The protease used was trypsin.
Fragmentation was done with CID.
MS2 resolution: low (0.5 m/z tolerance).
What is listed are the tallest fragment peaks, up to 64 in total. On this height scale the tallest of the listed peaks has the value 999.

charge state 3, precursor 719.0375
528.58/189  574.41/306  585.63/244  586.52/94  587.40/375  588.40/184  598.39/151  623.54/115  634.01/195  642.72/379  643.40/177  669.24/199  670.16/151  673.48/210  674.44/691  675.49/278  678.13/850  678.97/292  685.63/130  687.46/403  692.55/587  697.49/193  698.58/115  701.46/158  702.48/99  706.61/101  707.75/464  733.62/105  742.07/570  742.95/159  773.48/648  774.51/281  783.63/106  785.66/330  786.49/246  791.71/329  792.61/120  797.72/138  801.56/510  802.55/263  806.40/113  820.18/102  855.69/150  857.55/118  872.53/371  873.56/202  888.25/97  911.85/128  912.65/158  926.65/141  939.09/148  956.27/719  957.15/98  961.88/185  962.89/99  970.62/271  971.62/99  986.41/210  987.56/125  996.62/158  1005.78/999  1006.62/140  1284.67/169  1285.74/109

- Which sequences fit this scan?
  1) MDGHSFVNPALNAGAVGAIVSK (0.99)

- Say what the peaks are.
  574.41 → y6
673.48 → y7 +V
801.56 → y9 +GA
872.53 → y10 +A
926.65 → y19++
642.72 → b12++
678.13 → b13++ +A
706.61 → b14++ +G
742.07 → b15++ +A
791.71 → b16++ +V
820.18 → b17++ +G
855.69 → b18++ +A
961.88 → b20++ +IV
697.49 → b14-H2O++
802.55 → y9 isotope
873.56 → y10 isotope

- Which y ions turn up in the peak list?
  y6, y7, y9, y10 and y19.

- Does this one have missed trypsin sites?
  There are none.

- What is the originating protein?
  UDP-N-acetylmuramoyl-tripeptide--D-alanyl-D-alanine ligase (murF, A0A1M5Z744, Butyrivibrio fibrisolvens), residues 52 to 73.